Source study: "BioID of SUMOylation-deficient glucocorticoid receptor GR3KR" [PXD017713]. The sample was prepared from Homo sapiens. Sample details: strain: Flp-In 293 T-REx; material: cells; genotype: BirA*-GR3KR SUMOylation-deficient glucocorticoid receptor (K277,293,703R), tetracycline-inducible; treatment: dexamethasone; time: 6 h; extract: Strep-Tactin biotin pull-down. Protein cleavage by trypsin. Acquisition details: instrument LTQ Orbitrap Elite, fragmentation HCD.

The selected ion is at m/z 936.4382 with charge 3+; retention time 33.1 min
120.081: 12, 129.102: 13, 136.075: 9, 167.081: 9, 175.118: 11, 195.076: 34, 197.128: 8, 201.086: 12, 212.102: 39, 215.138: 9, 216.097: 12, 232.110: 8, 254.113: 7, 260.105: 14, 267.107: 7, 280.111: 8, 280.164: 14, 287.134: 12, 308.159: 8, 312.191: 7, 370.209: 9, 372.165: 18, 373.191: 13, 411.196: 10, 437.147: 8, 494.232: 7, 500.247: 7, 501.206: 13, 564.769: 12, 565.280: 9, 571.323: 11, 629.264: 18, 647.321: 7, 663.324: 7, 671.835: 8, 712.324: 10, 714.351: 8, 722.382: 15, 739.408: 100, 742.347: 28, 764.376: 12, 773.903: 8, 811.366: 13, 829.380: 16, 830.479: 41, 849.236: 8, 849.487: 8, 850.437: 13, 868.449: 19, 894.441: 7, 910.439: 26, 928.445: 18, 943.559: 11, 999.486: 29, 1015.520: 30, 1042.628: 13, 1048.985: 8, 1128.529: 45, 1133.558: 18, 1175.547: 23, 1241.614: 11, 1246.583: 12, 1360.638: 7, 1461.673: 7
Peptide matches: not identified